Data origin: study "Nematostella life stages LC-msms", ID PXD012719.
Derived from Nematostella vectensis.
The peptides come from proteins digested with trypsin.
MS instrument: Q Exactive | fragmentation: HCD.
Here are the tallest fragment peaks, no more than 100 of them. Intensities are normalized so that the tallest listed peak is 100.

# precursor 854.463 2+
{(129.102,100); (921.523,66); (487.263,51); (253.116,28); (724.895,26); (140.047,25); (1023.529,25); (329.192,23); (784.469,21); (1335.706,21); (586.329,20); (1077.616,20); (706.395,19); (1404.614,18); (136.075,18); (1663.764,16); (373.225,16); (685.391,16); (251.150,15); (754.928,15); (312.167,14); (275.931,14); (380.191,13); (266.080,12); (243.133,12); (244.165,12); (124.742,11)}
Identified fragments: 329.192 -> y3 +PGR; 487.263 -> y5 +GT; 586.329 -> y6 +V; 685.391 -> y7 +V; 784.469 -> y8 +V; 921.523 -> y9 +H; 1077.616 -> y11 +GV; 1335.706 -> y13 +EE; 724.895 -> y14++ +L; 373.225 -> b3 +MKL; 1023.529 -> b9; 312.167 -> y3-NH3; 243.133 -> internal LE
Best match: MKLEEGVHVVVGTPGR
Assignment confidence: 98%
Bonds covered: 9 of 15 | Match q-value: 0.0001 | From protein: RNA helicase (NEMVEDRAFT_v1g236625, A7RTJ5) | Residues: 152-167 | Protein's organism: Nematostella vectensis | Observed mass: 1706.911 Da | Residues the ladder does not order: M1-K2, G6-V7, G12-T13, P14-R16